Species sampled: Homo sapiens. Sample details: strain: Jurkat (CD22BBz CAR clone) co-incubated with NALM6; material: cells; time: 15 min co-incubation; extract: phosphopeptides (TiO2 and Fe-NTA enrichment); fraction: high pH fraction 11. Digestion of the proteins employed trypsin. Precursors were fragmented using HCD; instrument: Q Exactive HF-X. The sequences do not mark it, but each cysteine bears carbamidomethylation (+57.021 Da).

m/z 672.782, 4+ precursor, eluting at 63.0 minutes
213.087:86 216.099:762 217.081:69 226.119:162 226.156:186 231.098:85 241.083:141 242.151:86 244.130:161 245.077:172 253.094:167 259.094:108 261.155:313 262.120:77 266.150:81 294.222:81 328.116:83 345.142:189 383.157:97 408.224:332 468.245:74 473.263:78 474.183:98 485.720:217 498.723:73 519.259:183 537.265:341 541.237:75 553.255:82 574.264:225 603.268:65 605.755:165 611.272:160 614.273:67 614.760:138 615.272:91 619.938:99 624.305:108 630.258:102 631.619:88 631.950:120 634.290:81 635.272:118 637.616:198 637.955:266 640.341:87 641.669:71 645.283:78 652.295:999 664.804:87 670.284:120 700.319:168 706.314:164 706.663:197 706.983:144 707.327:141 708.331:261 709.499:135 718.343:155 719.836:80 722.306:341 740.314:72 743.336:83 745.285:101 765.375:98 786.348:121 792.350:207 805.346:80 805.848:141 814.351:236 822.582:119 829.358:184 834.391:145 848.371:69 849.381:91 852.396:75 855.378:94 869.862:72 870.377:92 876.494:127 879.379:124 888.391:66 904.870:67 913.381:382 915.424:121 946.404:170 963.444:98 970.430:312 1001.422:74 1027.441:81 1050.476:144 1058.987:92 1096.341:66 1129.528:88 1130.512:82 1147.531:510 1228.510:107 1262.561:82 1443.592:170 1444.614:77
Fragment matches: 652.295 (y5) | 216.099 (b2) | 1147.531 (y10-H3PO4) | 913.381 (b16-H3PO4^2) | 722.306 (b12^2) | 537.265 (y4) | 408.224 (y3) | 261.155 (y2) | 814.351 (b7) | 574.264 (y10-H3PO4^2) | 345.142 (b3) | 226.156 (internal PK) | 519.259 (y4-H2O) | 245.077 (internal DE) | 1443.592 (b12) | 946.404 (y16-H3PO4^2) | 700.319 (y12-H3PO4^2) | 253.094 (internal HD) | 244.130 (y2-NH3) | 718.343 (internal PKDTFE) | 834.391 (y7-H2O) | 1050.476 (y9-H3PO4) | 241.083 (internal EE-H2O) | 805.848 (b14-H3PO4^2 iso1) | 635.272 (y5-NH3) | 259.094 (internal EE) | 1228.510 (y20-NH3^2) | 963.444 (y8-H2O) | 474.183 (b4) | 765.375 (y6) | 1058.987 (y18-H3PO4^2) | 664.804 (b11^2) | 213.087 (internal DP) | 231.098 (internal EE-CO) | 328.116 (b3-NH3) | 1262.561 (y11-H3PO4) | 1027.441 (b18-H3PO4^2) | 634.290 (y5-H2O) | 805.346 (b14-H3PO4^2) | 262.120 (internal FN) | 852.396 (y7) | 869.862 (b15-H3PO4^2) | 217.081 (internal DT)
Ranking:
1. SQEEPKDTFEHDPS(ph)ESIDEFNK, probability 85%
2. SQEEPKDTFEHDPSES(ph)IDEFNK, probability 10%
PTMs: phosphorylation on S14
Molecular formula: C111H163N28O48P
Share of listed intensity explained: 56%
Backbone bonds with an ion: 12 of 21